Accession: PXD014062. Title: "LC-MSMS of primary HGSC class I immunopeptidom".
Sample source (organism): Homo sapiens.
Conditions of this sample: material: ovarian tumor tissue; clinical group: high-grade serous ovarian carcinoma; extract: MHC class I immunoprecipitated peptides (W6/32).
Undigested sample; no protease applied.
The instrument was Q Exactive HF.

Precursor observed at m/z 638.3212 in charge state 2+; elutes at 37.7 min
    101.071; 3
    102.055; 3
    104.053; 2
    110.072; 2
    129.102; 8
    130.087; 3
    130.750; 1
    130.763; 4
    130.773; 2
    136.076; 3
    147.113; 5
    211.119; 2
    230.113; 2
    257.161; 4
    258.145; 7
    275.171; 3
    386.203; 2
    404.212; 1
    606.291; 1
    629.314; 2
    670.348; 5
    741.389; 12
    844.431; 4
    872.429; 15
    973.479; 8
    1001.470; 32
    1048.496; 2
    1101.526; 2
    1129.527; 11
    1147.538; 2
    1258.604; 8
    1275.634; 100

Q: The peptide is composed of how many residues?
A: Length: 11 residues.

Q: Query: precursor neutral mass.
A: Evaluating 2 × (m/z − 1.00728) gives 1274.628 Da.

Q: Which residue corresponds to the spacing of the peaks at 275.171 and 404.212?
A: A difference of 129.041 is observed; it matches glutamate (E), residue mass 129.043.

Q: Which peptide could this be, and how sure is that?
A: ARALEEAMEQK (99%)

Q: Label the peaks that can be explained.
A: 101.071 imm(Q); 102.055 imm(E); 104.053 imm(M); 129.102 y1-H2O; 130.087 y1-NH3; 147.113 y1; 211.119 b2-NH3; 257.161 y2-H2O; 258.145 y2-NH3; 275.171 y2; 386.203 y3-H2O; 404.212 y3; 606.291 y5; 629.314 parent-H2O(2+); 670.348 b6; 741.389 b7; 844.431 a8; 872.429 b8; 973.479 a9; 1001.470 b9; 1048.496 y9; 1129.527 b10; 1275.634 parent

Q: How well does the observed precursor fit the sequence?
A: We calculate m/z 638.3217, so the error is -0.8 ppm.

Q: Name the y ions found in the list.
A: y1, y2, y3, y5 and y9.

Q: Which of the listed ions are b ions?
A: b6, b7, b8, b9 and b10.

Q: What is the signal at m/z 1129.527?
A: That's b10 at m/z 1129.527, in other words the first 10 residues (ARALEEAMEQ), charge 1+.